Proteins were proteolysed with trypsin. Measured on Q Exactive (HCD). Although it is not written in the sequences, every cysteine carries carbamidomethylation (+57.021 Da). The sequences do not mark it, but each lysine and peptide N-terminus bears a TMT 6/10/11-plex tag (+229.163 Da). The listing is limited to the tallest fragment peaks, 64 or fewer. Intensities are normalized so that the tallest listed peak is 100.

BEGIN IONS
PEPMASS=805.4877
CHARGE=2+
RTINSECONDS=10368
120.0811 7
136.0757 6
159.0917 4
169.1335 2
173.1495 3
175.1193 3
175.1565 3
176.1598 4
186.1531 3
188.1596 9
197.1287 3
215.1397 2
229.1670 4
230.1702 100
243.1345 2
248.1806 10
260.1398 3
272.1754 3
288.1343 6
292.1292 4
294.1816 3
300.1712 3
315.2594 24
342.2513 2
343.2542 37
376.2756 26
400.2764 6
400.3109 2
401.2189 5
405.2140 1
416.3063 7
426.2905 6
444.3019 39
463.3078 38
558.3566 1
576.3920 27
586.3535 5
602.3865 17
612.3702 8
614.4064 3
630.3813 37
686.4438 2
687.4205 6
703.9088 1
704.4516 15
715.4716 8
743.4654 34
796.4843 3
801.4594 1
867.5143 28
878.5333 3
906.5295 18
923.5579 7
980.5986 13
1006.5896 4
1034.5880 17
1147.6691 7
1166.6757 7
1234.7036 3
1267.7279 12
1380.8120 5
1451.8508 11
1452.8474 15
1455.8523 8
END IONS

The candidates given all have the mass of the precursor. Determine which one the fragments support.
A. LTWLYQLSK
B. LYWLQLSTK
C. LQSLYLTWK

Choice A, LTWLYQLSK. How many b and y ions does each candidate match? 16 for A, 4 for B and 4 for C.

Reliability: confident
Peaks accounted for: intact tag (230.1702), b2+ (444.3019), y2+ (463.3078), b3+ (630.3813), b1+ (343.2542), b4+ (743.4654), y5+ (867.5143), y3+ (576.3920), y1+ (376.2756), a1+ (315.2594), b5+ (906.5295), a3+ (602.3865), b6+ (1034.5880), y4+ (704.4516), y6+ (980.5986), y8+ (1267.7279), b3-H2O+ (612.3702), a4+ (715.4716), b7+ (1147.6691), y7+ (1166.6757), a2+ (416.3063), b2-H2O+ (426.2905), internal TW (288.1343), y4-NH3+ (687.4205), immonium Y (136.0757), internal TWL (401.2189), a6+ (1006.5896), immonium W (159.0917), internal YQ (292.1292), b8+ (1234.7036), internal TW-CO (260.1398), p-H2O++ (796.4843), a5+ (878.5333), internal WL (300.1712), internal WL-CO (272.1754), y4-H2O+ (686.4438), internal LYQ (405.2140)